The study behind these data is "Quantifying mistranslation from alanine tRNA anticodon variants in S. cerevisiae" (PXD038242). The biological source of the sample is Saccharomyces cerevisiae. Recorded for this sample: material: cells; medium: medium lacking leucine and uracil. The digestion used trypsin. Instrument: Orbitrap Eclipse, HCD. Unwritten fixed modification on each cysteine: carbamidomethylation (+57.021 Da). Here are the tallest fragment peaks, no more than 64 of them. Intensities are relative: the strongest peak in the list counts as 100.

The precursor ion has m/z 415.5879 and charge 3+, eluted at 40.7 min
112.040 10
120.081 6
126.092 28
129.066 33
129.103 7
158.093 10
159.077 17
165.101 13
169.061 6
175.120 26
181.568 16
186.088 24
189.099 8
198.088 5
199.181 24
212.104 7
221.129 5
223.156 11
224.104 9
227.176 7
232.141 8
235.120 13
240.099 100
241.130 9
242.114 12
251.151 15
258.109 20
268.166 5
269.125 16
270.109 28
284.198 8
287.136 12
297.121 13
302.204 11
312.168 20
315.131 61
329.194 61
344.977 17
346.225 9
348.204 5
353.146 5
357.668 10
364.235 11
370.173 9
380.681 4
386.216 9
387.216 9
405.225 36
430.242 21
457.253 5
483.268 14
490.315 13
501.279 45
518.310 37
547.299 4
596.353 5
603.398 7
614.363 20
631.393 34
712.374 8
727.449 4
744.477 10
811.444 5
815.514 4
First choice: K(+42.01)PHIIIATPGR 99%
Molecular formula: C57H97N17O14 | Theoretical neutral mass: 1243.7401 Da | Backbone bonds with an ion: 9 of 10 | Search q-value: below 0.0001 | Source protein: ATP-dependent rRNA helicase RRP3 (RRP3, P38712) | Residues: 199-209 | Organism: Saccharomyces cerevisiae | Observed mass: 1243.742 Da | Order not shown by the fragments: K1-P2
Peak labels: 126.092 [Imm-K(ac)-NH3], 158.093 [y1-NH3], 165.101 [y3++], 175.120 [y1], 232.141 [y2], 268.166 [b2], 312.168 [y3-NH3], 329.194 [y3], 348.204 [internal PHI], 364.235 [internal HII], 387.216 [b3-H2O], 405.225 [b3], 430.242 [y4], 483.268 [y5-H2O], 490.315 [a4], 501.279 [y5], 518.310 [b4], 596.353 [y6-H2O], 603.398 [a5], 614.363 [y6], 631.393 [b5], 727.449 [y7], 744.477 [b6], 815.514 [b7]